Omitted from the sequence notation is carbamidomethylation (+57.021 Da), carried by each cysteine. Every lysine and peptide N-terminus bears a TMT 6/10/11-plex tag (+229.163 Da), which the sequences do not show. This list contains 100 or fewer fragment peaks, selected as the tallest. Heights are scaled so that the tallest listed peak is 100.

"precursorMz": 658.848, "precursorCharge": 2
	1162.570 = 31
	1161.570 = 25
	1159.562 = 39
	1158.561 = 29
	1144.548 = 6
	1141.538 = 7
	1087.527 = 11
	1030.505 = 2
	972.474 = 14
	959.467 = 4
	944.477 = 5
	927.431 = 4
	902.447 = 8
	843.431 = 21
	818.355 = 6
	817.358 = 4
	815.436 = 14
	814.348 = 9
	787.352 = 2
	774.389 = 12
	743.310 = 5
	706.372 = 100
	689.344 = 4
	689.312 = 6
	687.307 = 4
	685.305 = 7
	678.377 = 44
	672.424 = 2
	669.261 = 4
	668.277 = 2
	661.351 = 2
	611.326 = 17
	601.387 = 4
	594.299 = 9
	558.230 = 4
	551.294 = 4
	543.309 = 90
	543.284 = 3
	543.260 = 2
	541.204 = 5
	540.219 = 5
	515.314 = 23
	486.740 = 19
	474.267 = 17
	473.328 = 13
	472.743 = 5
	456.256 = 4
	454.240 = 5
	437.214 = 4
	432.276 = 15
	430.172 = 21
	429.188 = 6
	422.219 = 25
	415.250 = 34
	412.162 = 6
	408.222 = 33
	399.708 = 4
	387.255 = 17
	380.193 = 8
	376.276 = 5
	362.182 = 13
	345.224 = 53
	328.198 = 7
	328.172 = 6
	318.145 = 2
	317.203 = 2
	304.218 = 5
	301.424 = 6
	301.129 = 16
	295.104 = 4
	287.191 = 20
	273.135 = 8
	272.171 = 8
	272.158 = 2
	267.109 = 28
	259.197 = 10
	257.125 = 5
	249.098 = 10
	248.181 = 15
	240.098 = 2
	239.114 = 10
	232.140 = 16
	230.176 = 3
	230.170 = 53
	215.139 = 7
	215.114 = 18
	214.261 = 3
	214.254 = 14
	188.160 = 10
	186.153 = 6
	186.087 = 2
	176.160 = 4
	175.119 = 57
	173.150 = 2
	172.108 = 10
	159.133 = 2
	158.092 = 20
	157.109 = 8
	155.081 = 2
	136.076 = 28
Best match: GQQYHEIGR
How sure: 0.99
Molecular formula: C54[13C]4H90N17[15N]O17
Calculated mass: 1315.6836 Da
Intensity explained: 68%
Bond coverage: 8 of 8
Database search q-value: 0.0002
Measured neutral mass: 1315.681 Da
Order not shown by the fragments: none
Ions assigned: imm Y = 136.076 | y1-H2O = 157.109 | y1-NH3 = 158.092 | y1 = 175.119 | y2-NH3 = 215.114 | cleaved tag = 230.170 | y2 = 232.140 | internal HE-CO = 239.114 | internal HE-H2O = 249.098 | internal QQ = 257.125 | a1 = 259.197 | internal HE = 267.109 | internal YH-CO = 273.135 | b1 = 287.191 | internal YH = 301.129 | y3-NH3 = 328.198 | y3 = 345.224 | internal HEI-H2O = 362.182 | internal HEI = 380.193 | a2 = 387.255 | internal YHE-H2O = 412.162 | b2 = 415.250 | b5++ = 422.219 | internal QYH = 429.188 | internal YHE = 430.172 | internal HEIG = 437.214 | y4-H2O = 456.256 | y4 = 474.267 | b6++ = 486.740 | a3 = 515.314 | internal YHEI = 543.260 | b7++ = 543.284 | b3 = 543.309 | internal QYHE = 558.230 | y5-NH3 = 594.299 | y5 = 611.326 | a4 = 678.377 | b4-NH3 = 689.344 | b4 = 706.372 | y6 = 774.389 | a5 = 815.436 | b5 = 843.431 | y7 = 902.447 | a6 = 944.477 | b6 = 972.474 | y8 = 1030.505

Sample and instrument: The sample was sourced from Mus musculus. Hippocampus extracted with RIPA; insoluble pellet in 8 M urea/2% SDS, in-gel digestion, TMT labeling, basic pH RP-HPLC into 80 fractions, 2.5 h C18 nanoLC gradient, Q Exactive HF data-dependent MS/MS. The proteins had been digested by trypsin. Peptides were fragmented with HCD and the spectra were recorded on Q Exactive HF.